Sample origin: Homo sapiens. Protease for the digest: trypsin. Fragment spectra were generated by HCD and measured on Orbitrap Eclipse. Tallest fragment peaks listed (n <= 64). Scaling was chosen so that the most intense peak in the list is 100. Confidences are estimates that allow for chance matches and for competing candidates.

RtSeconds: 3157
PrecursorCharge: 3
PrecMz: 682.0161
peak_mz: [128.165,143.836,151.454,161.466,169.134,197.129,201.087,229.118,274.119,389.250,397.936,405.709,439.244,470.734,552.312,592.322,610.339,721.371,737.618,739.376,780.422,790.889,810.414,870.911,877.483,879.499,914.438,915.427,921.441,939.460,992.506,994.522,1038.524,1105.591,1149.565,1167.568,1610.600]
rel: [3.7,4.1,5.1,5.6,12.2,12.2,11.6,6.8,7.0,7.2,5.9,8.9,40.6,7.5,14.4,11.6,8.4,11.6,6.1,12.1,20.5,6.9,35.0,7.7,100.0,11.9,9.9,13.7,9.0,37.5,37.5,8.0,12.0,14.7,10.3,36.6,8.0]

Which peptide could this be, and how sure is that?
{"EPRGAVEAELDPVEYTLR": "99%"}

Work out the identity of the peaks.
y7 877.483, y7++ 439.244, y8 992.506, b9 939.460, b11 1167.568, b8 810.414, y6 780.422, y9 1105.591, y4 552.312, internal-PV 197.129, internal-PV-CO 169.134, b7 739.376, internal-EA 201.087, b7-H2O 721.371, b6-H2O 592.322, b11-H2O 1149.565, b9-H2O 921.441, b8++ 405.709, b6 610.339, y3 389.250, internal-VE 229.118

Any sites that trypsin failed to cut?
The sequence shows 1: after R3.